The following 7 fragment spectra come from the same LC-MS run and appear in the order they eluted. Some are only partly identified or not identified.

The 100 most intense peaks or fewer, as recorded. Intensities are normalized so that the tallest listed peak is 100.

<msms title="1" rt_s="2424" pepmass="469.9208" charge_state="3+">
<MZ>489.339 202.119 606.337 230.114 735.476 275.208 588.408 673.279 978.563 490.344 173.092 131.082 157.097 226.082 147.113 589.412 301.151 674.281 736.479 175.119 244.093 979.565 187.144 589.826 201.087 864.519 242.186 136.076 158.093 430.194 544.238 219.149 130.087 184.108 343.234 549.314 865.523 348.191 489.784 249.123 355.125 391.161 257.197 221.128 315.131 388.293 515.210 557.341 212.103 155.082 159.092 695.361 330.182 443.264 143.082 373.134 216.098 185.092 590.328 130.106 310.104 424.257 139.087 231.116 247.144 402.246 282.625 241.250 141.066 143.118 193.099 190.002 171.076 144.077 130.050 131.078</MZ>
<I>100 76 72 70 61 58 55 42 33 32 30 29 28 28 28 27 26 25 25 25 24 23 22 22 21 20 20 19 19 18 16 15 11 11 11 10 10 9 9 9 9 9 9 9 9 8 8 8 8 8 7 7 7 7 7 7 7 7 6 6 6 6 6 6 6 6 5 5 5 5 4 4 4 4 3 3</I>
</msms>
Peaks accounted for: y4 at 489.34 | a2 at 202.12 | b2 at 230.11 | y6 at 735.48 | y2 at 275.21 | y5 at 588.41 | b6 at 673.28 | y8 at 978.56 | y4+i at 490.34 | internal AE-CO at 173.09 | a1 at 131.08 | internal EN-H2O at 226.08 | y1 at 147.11 | y5+i at 589.41 | b3 at 301.15 | b6+i at 674.28 | y6+i at 736.48 | internal EN at 244.09 | y8+i at 979.57 | y10^2 at 589.83 | internal AE at 201.09 | y7 at 864.52 | internal LK at 242.19 | b4 at 430.19 | b5 at 544.24 | internal FV-CO at 219.15 | y1-NH3 at 130.09 | internal TLK at 343.23 | y7+i at 865.52 | internal FVT at 348.19 | y8^2 at 489.78 | internal ENE-H2O at 355.13 | internal NEF at 391.16 | y2-H2O at 257.20 | internal AEN at 315.13 | y3 at 388.29 | b2-H2O at 212.10 | internal FVT-H2O at 330.18 | internal AA at 143.08 | internal ENE at 373.13 | internal EN-CO at 216.10 | y10^2+i at 590.33 | b2+i at 231.12 | internal FV at 247.14
Proposed peptides:
#1 (cam)-TAAENEFVTLKK | 75%

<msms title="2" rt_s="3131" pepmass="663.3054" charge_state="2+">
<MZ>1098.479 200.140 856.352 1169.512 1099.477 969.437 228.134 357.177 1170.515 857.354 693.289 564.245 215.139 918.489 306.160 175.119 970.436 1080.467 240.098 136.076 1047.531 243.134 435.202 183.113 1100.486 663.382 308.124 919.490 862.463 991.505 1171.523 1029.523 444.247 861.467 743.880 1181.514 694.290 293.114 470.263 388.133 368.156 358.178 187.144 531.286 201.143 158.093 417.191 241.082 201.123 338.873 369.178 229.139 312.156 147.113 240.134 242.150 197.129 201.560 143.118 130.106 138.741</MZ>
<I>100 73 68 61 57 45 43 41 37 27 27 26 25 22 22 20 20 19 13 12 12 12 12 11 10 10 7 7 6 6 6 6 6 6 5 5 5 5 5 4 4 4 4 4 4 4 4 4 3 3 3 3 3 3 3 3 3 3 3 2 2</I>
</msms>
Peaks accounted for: y8 at 1098.48 | a2 at 200.14 | y6 at 856.35 | y9 at 1169.51 | y8+i at 1099.48 | y7 at 969.44 | b2 at 228.13 | b3 at 357.18 | y9+i at 1170.52 | y6+i at 857.35 | y5 at 693.29 | y4 at 564.25 | internal EL-CO at 215.14 | y2 at 306.16 | y1 at 175.12 | y7+i at 970.44 | y8-H2O at 1080.47 | imm(Y) at 136.08 | internal EL at 243.13 | y3 at 435.20 | y8+2i at 1100.49 | y9+2i at 1171.52 | y5+i at 694.29 | internal YE at 293.11 | b4 at 470.26 | internal EEE at 388.13 | b3+i at 358.18 | a2+i at 201.14 | y1-NH3 at 158.09 | y3-H2O at 417.19 | b2+i at 229.14
Proposed peptides:
#1 (cam)-VAELYEEEMR | 80%

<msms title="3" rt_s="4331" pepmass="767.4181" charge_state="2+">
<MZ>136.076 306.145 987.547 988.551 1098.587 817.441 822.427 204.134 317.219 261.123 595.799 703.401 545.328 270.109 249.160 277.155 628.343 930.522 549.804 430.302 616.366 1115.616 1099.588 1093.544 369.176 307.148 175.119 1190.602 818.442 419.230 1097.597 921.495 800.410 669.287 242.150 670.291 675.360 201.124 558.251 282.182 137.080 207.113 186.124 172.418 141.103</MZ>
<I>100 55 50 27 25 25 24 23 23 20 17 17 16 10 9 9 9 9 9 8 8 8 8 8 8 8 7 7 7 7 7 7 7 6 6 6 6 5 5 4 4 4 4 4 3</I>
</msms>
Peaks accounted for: no ion series assigned
Proposed peptides: no peptide assigned

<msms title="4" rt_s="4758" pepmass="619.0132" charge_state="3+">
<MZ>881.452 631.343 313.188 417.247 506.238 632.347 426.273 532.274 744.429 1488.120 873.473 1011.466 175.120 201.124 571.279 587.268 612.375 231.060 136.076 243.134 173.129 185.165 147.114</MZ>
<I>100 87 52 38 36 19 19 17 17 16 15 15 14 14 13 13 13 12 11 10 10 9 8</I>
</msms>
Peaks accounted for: y6 at 631.34 | b3 at 313.19 | y4 at 417.25 | y6+i at 632.35 | b4 at 426.27 | y5 at 532.27 | y7 at 744.43 | y8 at 873.47 | internal SI at 201.12 | b6 at 612.38 | internal EI at 243.13 | internal SI-CO at 173.13 | y1 at 147.11
Proposed peptides:
#1 GVK(fo)LVSIGAEEIVDGNVK | 60%
#2 (fo)-GVKLVSIGAEEIVDGNVK | 30%
Too few site-determining ions to place the modification firmly.

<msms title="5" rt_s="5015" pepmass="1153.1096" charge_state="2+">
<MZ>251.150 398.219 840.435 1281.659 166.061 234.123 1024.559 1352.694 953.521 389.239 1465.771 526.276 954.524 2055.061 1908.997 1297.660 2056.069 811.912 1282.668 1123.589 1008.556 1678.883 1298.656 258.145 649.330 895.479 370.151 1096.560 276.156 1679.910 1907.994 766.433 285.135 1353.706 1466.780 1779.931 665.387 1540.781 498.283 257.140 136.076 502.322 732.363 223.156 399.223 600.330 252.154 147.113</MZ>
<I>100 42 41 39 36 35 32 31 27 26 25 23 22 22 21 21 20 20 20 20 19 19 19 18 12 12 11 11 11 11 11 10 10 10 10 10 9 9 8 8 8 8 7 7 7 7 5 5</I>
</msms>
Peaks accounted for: b2 at 251.15 | b3 at 398.22 | b8 at 840.44 | y11 at 1281.66 | b10 at 1024.56 | y12 at 1352.69 | b9 at 953.52 | y3 at 389.24 | y13 at 1465.77 | b5 at 526.28 | b9+i at 954.52 | y19 at 2055.06 | y18+i at 1909.00 | b13 at 1297.66 | y19+i at 2056.07 | b16-H2O^2 at 811.91 | y11+i at 1282.67 | y9 at 1123.59 | y8 at 1008.56 | y15 at 1678.88 | b13+i at 1298.66 | y2-H2O at 258.15 | b13^2 at 649.33 | y7 at 895.48 | y20^2 at 1096.56 | y2 at 276.16 | y18 at 1907.99 | y6 at 766.43 | internal HF at 285.14 | y12+i at 1353.71 | y13+i at 1466.78 | y16 at 1779.93 | y5 at 665.39 | a5 at 498.28 | internal HF-CO at 257.14 | imm(Y) at 136.08 | y4 at 502.32 | a2 at 223.16 | b3+i at 399.22 | b2+i at 252.15 | y1 at 147.11
Proposed peptides:
#1 IHFGATGK(fo)LASADIETYLLEK | 90%
Mods: formylation on K8 | Error: +1.9 ppm | Share of listed intensity explained: 87% | Residues the ladder does not order: G4-A5, G7-K8, S11-A12

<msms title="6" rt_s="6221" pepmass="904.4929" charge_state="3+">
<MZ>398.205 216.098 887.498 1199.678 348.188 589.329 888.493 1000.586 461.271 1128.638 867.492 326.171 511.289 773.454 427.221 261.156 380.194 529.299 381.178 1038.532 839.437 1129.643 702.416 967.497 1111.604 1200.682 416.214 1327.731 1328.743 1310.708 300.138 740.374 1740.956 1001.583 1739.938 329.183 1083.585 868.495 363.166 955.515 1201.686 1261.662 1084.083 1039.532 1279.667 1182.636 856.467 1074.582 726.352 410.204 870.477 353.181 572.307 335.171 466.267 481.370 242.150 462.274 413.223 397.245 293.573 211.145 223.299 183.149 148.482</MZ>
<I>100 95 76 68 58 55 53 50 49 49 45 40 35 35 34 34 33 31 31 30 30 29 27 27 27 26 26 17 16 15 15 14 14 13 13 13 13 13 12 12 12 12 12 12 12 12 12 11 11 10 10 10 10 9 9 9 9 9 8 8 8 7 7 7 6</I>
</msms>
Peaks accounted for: b4-H2O at 398.21 | b2 at 216.10 | y8 at 887.50 | y11 at 1199.68 | y3 at 348.19 | y5 at 589.33 | y9 at 1000.59 | y4 at 461.27 | y10 at 1128.64 | internal PLD at 326.17 | b5-H2O at 511.29 | y7 at 773.45 | internal PLDT at 427.22 | y2 at 261.16 | b5 at 529.30 | y10+i at 1129.64 | y6 at 702.42 | y10-NH3 at 1111.60 | y11+i at 1200.68 | b4 at 416.21 | y12 at 1327.73 | y12+i at 1328.74 | y12-NH3 at 1310.71 | y9+i at 1001.58 | b3 at 329.18 | b9 at 955.52 | y11+2i at 1201.69 | y8-NH3 at 870.48 | y5-NH3 at 572.31 | internal LQ at 242.15 | y4+i at 462.27 | internal LP at 211.15 | internal LP-CO at 183.15
Proposed peptides:
#1 TNISLPLDTPAM(ox)LQAQINALQISNK as its M+1 isotope | 50%
#2 TNISLPLDTP(ox)AMLQAQINALQISNK as its M+1 isotope | 30%
#3 TNISLP(ox)LDTPAMLQAQINALQISNK as its M+1 isotope | 5%
Too few site-determining ions to place the modification firmly.

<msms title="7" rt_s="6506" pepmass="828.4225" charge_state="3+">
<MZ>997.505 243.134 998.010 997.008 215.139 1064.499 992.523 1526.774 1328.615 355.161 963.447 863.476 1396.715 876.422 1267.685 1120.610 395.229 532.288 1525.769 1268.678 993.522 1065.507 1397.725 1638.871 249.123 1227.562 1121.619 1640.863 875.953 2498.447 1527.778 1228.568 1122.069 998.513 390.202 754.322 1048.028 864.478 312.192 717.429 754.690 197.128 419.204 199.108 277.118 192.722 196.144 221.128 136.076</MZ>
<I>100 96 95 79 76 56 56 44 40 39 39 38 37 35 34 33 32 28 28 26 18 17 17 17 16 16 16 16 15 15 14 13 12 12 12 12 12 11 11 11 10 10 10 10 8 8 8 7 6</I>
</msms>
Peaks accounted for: y16^2+i at 997.51 | b2 at 243.13 | y16^2+2i at 998.01 | y16^2 at 997.01 | a2 at 215.14 | y8 at 992.52 | y12+i at 1526.77 | internal PEQ at 355.16 | y7 at 863.48 | y11 at 1396.72 | y10 at 1267.69 | y9 at 1120.61 | y4 at 532.29 | y12 at 1525.77 | y10+i at 1268.68 | y8+i at 993.52 | y11+i at 1397.73 | internal FT at 249.12 | y9+i at 1121.62 | y12+2i at 1527.78 | y16^2+3i at 998.51 | b3 at 390.20 | y7+i at 864.48 | y3 at 419.20 | internal TP at 199.11 | internal EF at 277.12 | internal FT-CO at 221.13
Proposed peptides:
#1 IEFTPEQIEEFKEAFLLFD(-h2o)R | 85%
Mods: dehydration on D19 | Error: +1.5 ppm | Share of listed intensity explained: 70% | Residues the ladder does not order: I1-E2, P5-I8, A14-L16, F18-R20

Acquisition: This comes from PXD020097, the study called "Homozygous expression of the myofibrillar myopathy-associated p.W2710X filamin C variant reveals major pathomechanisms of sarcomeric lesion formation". This one is from Mus musculus. Laser microdissection of type I and II soleus fiber sarcoplasm; formic acid lysis, reduction/alkylation, tryptic digestion; ~200 ng peptides on UltiMate 3000 nano LC coupled to Q Exactive, label-free DDA; Mascot search, spectral counting. Experimental condition: material: soleus muscle fiber sarcoplasm, laser-microdissected; extract: tryptic digest. The protease here was trypsin. Measurements were performed with Q Exactive as the instrument.